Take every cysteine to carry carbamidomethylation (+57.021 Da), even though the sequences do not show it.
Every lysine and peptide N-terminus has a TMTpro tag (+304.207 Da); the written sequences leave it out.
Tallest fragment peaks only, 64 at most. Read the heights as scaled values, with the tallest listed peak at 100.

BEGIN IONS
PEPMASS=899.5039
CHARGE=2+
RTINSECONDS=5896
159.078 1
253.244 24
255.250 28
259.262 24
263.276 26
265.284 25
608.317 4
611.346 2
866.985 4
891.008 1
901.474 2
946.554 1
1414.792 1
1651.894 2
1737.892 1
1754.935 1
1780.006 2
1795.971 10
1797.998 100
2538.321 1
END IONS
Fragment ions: 608.32 is b3; 611.35 is y2; 891.01 is precursor-NH3²⁺; 1798.00 is precursor
Match: TSDPLQQICK (confidence 50%)
Precursor neutral mass: 1796.993 Da

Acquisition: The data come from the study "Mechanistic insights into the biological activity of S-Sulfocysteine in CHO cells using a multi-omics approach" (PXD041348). Sample source (organism): Cricetulus griseus. Sample details: run type: fraction series; strain: CHO-K1 GS; material: cells; extract: tryptic peptides, high pH reversed-phase fraction; fraction: fraction 3. Enzyme used for proteolysis: trypsin. Instrument = timsTOF Pro.